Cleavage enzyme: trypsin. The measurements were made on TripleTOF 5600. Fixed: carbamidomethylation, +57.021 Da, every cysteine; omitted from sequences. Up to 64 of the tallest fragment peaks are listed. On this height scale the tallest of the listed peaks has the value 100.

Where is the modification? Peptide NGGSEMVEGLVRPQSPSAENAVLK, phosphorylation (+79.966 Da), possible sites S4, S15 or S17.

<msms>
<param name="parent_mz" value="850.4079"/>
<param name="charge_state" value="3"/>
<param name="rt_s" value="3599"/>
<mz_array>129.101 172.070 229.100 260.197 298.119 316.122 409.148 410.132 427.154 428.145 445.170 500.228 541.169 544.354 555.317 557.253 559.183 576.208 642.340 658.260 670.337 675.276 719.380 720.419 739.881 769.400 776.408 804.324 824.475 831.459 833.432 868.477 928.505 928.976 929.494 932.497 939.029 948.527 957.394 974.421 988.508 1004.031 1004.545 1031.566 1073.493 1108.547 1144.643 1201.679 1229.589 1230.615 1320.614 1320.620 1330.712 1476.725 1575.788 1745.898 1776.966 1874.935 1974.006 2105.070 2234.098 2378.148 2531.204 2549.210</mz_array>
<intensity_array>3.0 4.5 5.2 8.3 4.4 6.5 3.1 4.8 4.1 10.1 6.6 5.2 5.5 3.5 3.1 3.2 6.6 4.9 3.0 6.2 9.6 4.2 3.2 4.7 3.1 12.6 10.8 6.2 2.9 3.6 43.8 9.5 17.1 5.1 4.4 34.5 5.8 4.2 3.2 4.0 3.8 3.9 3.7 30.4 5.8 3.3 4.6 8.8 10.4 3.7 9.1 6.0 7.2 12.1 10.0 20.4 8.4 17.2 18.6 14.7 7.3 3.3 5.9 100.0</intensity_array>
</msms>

Modification site S15, peptide NGGSEMVEGLVRPQS[Phospho]PSAENAVLK. A fit to y8 at 831.459 and y9 at 928.505 is obtained with S15 and not with S17. What is seen for y16 at 1745.898, y17 at 1874.935 and y18 at 1974.006 fits S15 and does not fit S4.

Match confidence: 99%
Marked peaks: 2549.210 (p), 1745.898 (y16), 1974.006 (y18), 1874.935 (y17), 928.505 (y9), 2105.070 (y19), 1476.725 (y13), 1229.589 (b12), 428.145 (b5-NH3), 1575.788 (y14), 1776.966 (y17-H3PO4), 260.197 (y2), 2234.098 (y20), 559.183 (b6-NH3), 445.170 (b5), 316.122 (b4), 804.324 (b8), 658.260 (b7-NH3), 1320.620 (y12), 1073.493 (b11), 928.976 (y17-H2O²⁺), 576.208 (b6), 172.070 (b2), 298.119 (b4-H2O), 675.276 (b7), 427.154 (b5-H2O), 974.421 (b10), 1004.031 (y19-H3PO4²⁺), 831.459 (y8), 544.354 (y5), 1108.547 (y20-H2O²⁺), 2378.148 (y22), 957.394 (b10-NH3), 129.101 (y1-H2O), 824.475 (y16-H3PO4²⁺)